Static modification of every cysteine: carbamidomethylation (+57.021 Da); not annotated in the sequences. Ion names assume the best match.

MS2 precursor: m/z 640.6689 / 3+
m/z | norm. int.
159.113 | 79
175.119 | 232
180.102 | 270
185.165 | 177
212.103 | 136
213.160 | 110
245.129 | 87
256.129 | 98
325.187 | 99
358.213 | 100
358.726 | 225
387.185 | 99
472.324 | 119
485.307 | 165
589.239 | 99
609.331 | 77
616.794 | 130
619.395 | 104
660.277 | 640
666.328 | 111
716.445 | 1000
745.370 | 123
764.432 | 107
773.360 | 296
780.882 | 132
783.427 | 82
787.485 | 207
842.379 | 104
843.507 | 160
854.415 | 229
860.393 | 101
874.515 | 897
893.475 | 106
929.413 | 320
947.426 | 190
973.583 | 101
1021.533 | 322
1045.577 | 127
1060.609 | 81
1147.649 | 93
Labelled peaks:
y1	175.119
int. PF	245.129
int. SAP	256.129
int. PFL	358.213
y6²⁺	358.726
b7²⁺	387.185
y4	472.324
b5	589.239
y5	619.395
b6	660.277
y6	716.445
a7	745.370
b7	773.360
y7	787.485
b8-H2O	842.379
b8	860.393
y8	874.515
b9-H2O	929.413
b9	947.426
y9	973.583
y10	1060.609
y11	1147.649
Top candidate: MRGDEAISSVSAPFLIAR
Probability correct: 0.99
Modified residues: none
Chemical formula: C83H138N24O26S
Monoisotopic mass: 1918.9935 Da
Error: -4.5 ppm
Matched intensity: 67%
Organism: Frankia alni
Neutral mass: 1918.985 Da

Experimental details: The material is from Frankia alni ACN14a. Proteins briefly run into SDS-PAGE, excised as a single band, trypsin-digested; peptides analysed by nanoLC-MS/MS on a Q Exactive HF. Sample details: strain: ACN14a. The digestion used trypsin.